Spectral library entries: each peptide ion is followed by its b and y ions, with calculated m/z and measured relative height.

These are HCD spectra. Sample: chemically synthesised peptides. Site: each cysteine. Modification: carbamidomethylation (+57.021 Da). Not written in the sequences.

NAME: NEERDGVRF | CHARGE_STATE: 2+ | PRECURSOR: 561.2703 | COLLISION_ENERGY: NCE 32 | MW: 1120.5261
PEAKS
478.277/100 y4
439.728/98 y7 2+
644.263/77 b5
375.206/36 y6 2+
800.353/32 b7
478.731/30 b8 2+
593.304/23 y5
244.093/18 b2
701.285/12 b6
166.086/9 y1
373.135/8 b3
322.187/7 y2
END

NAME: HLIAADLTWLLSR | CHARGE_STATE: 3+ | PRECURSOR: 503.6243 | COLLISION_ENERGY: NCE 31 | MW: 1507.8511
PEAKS
488.319/100 y4
674.398/92 y5
375.235/91 y3
621.336/86 b6
734.420/42 b7
775.446/36 y6
175.119/27 y1
835.467/25 b8
251.150/24 b2
262.151/23 y2
418.237/13 b8 2+
506.309/13 b5
364.234/12 b3
337.703/10 y5 2+
435.271/10 b4
388.227/4 y6 2+
1003.557/4 y8
1021.547/4 b9
244.663/3 y4 2+
567.819/3 b10 2+
END

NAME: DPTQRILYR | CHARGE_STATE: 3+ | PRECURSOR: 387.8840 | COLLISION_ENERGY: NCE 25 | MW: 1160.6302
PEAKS
475.283/100 y7 2+
424.759/28 y6 2+
523.809/19 y8 2+
338.182/15 y2
451.266/11 y3
213.087/7 b2
360.729/6 y5 2+
175.119/4 y1
356.193/3 b6 2+
299.651/2 b5 2+
564.350/2 y4
314.135/1 b3
END

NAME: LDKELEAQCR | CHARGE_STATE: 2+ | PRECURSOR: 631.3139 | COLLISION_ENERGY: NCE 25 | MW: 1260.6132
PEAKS
517.258/100 y8 2+
776.372/57 y6
905.415/54 y7
663.288/52 y5
574.772/38 y9 2+
534.245/36 y4
486.256/33 b4
599.340/20 b5
357.213/14 b3
728.383/14 b6
463.208/12 y3
335.150/7 y2
1033.510/6 y8
799.420/5 b7
175.119/4 y1
229.118/4 b2
927.478/3 b8
1087.509/2 b9
1148.536/2 y9
END

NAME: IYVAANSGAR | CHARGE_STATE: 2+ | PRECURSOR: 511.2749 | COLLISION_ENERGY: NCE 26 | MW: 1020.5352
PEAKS
745.395/100 y8
277.155/71 b2
646.327/70 y7
575.290/28 y6
376.223/17 b3
908.458/13 y9
504.252/11 y5
373.201/10 y8 2+
454.733/5 y9 2+
447.260/4 b4
390.210/3 y4
303.178/2 y3
518.297/1 b5
END

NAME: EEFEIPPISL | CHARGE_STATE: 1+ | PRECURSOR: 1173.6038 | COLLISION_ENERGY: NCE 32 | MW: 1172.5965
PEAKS
526.324/100 y5
429.271/12 y4
259.092/5 b2
535.203/5 b4
406.161/4 b3
219.134/1 y2
639.408/1 y6
END